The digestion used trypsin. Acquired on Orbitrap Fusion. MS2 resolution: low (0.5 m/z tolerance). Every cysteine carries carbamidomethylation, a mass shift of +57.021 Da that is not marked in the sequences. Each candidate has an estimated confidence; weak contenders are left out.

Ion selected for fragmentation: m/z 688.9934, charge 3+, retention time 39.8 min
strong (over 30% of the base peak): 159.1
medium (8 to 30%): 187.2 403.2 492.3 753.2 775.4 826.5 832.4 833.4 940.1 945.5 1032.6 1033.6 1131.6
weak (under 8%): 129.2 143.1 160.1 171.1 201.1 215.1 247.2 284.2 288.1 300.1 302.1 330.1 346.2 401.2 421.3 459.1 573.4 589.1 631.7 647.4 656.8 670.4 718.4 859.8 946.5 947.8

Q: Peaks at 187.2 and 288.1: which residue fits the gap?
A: Measured gap 100.9 versus residue mass 101.0: a match to threonine (T).

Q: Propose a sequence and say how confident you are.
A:
1. SVTGEDVDMVSLGGPEAHHK (99%)

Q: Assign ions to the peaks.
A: 159.1 a2; 1032.6 y10; 832.4 y8; 187.2 b2; 1033.6 y10 M+1; 833.4 y8 M+1; 403.2 y3-H2O; 940.1 y18^2; 1131.6 y11; 945.5 y9; 492.3 y4; 775.4 y7 or a8; 284.2 y2; 421.3 y3; 288.1 b3; 718.4 y6; 946.5 y9 M+1; 129.2 y1-H2O; 670.4 b7-H2O

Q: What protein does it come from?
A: Propionyl-CoA carboxylase beta chain (MSMEG_4329, A0R0B6), residues 167 to 186.

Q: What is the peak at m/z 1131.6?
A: The peak at m/z 1131.6 is the ion y11, which here means the last 11 residues (VSLGGPEAHHK), charge 1+.

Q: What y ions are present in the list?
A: y2, y3, y4, y6, y8, y9, y10, y11 and y18.

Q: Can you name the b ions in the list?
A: b2 and b3.